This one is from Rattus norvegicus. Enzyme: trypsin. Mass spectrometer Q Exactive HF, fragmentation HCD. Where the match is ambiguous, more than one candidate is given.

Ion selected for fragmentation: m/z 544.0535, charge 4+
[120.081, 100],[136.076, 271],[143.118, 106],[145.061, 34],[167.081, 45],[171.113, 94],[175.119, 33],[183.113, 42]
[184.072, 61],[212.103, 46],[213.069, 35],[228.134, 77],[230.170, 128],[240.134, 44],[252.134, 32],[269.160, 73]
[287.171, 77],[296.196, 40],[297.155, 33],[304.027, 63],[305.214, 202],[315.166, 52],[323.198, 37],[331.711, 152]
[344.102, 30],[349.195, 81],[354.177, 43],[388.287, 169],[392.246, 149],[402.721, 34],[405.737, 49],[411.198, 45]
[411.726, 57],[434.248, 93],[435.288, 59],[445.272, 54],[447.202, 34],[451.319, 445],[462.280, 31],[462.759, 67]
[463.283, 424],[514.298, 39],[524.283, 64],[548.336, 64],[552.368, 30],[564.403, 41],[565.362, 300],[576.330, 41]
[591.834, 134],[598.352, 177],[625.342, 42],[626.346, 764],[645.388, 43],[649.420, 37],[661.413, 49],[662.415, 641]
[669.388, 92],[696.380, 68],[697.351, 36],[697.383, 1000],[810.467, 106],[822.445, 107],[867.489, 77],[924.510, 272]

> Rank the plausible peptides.
[+304.2071]-SAYALGGLGSGIC[+57.0215]PNK[+304.2071] (confidence 99%)

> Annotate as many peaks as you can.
[(451.32, "y1 +K[+304.2071]"), (565.36, "y2 +N"), (662.42, "y3 +P"), (331.71, "y3(2+)"), (822.45, "y4 +C[+57.0215]"), (411.73, "y4(2+)"), (625.34, "y9(2+)"), (392.25, "b1 +[+304.2071]-S"), (463.28, "b2 +A"), (626.35, "b3 +Y"), (697.38, "b4 +A"), (810.47, "b5 +L"), (867.49, "b6 +G"), (924.51, "b7 +G"), (548.34, "y2-NH3"), (645.39, "y3-NH3"), (323.20, "y3-NH3(2+)"), (445.27, "b2-H2O"), (435.29, "a2"), (598.35, "a3"), (669.39, "a4"), (143.12, "int LG-CO"), (145.06, "int GS"), (171.11, "int LG"), (212.10, "int PN"), (228.13, "int LGG"), (315.17, "int GLGS"), (136.08, "immonium Y"), (305.21, "whole tag")]

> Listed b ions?
b1, b2, b3, b4, b5, b6 and b7.